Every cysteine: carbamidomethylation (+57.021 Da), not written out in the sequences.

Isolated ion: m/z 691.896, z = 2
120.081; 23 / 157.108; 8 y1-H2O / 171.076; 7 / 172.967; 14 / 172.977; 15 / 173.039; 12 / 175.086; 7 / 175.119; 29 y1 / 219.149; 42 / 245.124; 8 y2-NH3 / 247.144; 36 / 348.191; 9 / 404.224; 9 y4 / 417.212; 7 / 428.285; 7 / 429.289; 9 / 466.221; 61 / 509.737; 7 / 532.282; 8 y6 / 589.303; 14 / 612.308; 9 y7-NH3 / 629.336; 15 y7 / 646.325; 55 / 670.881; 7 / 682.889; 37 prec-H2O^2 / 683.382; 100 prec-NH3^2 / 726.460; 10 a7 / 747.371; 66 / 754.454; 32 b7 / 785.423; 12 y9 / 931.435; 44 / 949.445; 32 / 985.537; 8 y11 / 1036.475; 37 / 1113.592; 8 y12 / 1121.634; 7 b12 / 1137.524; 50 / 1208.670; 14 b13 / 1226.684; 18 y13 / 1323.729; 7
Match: RLQSLGVPGAAASR, probability 0.99
Modified residues: none
Elemental formula: C58H103N21O18
Calculated mass: 1381.7790 Da
Explained intensity: 37%
From protein: Magnesium-dependent phosphatase 1 (MDP1, Q86V88)
Location: 57-70
Residues the ladder does not order: S4-L5, G6-V7, G9-A10

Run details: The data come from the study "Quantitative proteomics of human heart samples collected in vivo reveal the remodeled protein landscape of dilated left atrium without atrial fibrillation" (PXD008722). The sample derives from Homo sapiens. Sample details: material: right atrium biopsy; clinical group: mitral valve regurgitation; fraction: 12. Enzyme used for proteolysis: trypsin. Acquisition details: instrument Q Exactive, fragmentation HCD.